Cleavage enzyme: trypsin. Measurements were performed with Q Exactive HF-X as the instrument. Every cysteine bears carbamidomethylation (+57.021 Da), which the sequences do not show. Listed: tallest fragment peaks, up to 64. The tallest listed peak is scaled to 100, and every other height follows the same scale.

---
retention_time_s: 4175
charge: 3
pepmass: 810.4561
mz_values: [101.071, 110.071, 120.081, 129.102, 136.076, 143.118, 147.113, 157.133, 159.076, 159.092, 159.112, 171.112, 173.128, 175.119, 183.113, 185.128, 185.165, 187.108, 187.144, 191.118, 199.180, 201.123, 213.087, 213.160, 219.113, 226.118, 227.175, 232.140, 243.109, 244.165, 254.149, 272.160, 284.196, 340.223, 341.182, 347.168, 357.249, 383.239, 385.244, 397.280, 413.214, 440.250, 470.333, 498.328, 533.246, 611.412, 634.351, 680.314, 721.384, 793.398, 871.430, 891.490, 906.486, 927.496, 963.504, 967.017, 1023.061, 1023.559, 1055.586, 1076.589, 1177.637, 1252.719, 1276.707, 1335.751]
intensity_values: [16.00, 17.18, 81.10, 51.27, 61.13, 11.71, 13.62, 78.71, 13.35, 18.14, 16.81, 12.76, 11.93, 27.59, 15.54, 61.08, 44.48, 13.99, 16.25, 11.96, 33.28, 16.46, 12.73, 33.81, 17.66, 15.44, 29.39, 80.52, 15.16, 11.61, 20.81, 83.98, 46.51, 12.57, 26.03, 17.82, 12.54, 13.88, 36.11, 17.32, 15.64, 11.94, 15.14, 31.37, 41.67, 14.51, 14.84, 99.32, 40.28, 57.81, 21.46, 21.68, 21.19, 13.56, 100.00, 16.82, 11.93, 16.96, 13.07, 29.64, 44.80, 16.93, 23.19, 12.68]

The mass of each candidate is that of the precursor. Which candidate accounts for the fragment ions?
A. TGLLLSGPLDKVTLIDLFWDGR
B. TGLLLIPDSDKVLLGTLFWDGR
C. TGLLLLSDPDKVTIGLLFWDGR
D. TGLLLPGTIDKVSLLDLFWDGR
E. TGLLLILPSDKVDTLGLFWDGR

Answer: C
Match counts for b and y ions: 11 for A, 15 for B, 18 for C, 11 for D and 13 for E.

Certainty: 0.99
Identified fragments:
120.081 imm. F
143.118 int. GL-CO
159.076 b2
159.092 imm. W
171.112 int. GL
173.128 int. LS-CO
175.119 y1
183.113 int. LS-H2O
199.180 int. LL-CO
201.123 int. LS
213.087 int. DP
227.175 int. LL
232.140 y2
244.165 a3
254.149 b3-H2O
272.160 b3
284.196 int. GLL
341.182 int. PDK
347.168 y3
357.249 a4
385.244 b4
397.280 int. GLLL
440.250 int. PDKV
470.333 a5
498.328 b5
533.246 y4
611.412 b6
680.314 y5
793.398 y6
906.486 y7
963.504 y8
1023.061 y18^2+
1023.559 y18^2+ M+1
1076.589 y9
1177.637 y10
1252.719 b12
1276.707 y11
1335.751 b13-H2O